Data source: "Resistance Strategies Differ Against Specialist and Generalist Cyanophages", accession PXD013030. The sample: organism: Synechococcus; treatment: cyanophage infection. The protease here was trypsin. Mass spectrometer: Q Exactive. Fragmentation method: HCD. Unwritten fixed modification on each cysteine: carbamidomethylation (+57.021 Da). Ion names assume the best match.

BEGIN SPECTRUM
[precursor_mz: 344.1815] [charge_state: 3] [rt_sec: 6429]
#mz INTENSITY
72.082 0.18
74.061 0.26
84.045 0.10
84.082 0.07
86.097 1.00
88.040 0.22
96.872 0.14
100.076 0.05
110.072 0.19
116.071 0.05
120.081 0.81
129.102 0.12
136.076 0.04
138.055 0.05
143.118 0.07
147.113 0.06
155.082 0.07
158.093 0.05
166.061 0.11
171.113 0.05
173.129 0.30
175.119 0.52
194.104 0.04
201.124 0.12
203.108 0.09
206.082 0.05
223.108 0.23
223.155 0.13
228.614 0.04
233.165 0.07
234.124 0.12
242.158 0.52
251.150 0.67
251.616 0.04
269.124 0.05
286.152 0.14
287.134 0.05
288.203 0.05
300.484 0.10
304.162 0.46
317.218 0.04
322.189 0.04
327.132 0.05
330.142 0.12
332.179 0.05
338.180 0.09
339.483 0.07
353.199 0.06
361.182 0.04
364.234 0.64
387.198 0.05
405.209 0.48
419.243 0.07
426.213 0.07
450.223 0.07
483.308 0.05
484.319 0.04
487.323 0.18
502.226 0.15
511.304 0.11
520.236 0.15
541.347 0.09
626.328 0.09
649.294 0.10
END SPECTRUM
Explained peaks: 175.119 (y1 +R) | 304.162 (y2 +E) | 405.209 (y3 +T) | 203.108 (y3(2+)) | 520.236 (y4 +D) | 223.108 (y5(3+) +F) | 251.150 (b2 +LH) | 364.234 (b3 +L) | 511.304 (b4 +F) | 626.328 (b5 +D) | 158.093 (y1-17) | 286.152 (y2-18) | 287.134 (y2-17) | 387.198 (y3-18) | 194.104 (y3-18(2+)) | 502.226 (y4-18) | 251.616 (y4-18(2+)) | 649.294 (y5-18) | 450.223 (y7-18(2+)) | 223.155 (a2) | 483.308 (a4) | 338.180 (precursor-18(3+)) | 74.061 (Imm-T) | 84.045 (Imm-E-18) | 86.097 (Imm-L/I) | 88.040 (Imm-D) | 110.072 (Imm-H) | 120.081 (Imm-F)
Putative IDs:
1. LHLFDTER	99%
Chemical formula: C46H71N13O14 | Calculated monoisotopic mass: 1029.5243 Da | Matched intensity: 67% | Precursor neutral mass: 1029.523 Da | Stretches of unproven order: L1-H2